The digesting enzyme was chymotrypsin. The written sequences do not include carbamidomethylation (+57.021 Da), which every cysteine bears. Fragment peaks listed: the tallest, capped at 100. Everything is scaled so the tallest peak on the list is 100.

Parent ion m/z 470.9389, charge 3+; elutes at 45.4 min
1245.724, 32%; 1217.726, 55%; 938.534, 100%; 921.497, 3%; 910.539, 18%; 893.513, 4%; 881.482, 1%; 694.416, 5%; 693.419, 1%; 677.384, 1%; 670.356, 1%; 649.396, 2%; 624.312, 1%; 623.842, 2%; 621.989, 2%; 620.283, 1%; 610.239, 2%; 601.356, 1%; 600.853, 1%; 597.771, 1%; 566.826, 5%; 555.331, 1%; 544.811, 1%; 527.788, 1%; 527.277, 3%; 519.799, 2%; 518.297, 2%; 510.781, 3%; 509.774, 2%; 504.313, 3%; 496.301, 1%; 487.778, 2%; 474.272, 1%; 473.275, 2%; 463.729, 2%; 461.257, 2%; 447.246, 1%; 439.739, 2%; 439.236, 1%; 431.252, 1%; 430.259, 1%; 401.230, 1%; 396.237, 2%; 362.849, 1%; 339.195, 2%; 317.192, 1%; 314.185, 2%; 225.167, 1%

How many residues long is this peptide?
Residues: 12.

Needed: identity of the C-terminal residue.
That is phenylalanine (F).

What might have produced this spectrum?
RLPNGRPFPPLF
Posterior probability: 99%

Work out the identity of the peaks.
473.275 y4, 694.416 b6, 396.237 b7++ +P, 938.534 b8 +F, 518.297 b9++ +P, 566.826 b10++ +P, 1245.724 b11 +L, 677.384 b6-NH3, 339.195 b6-NH3++, 921.497 b8-NH3, 461.257 b8-NH3++, 509.774 b9-NH3++, 910.539 a8, 1217.726 a11, 401.230 int RPF, 439.236 int PFPP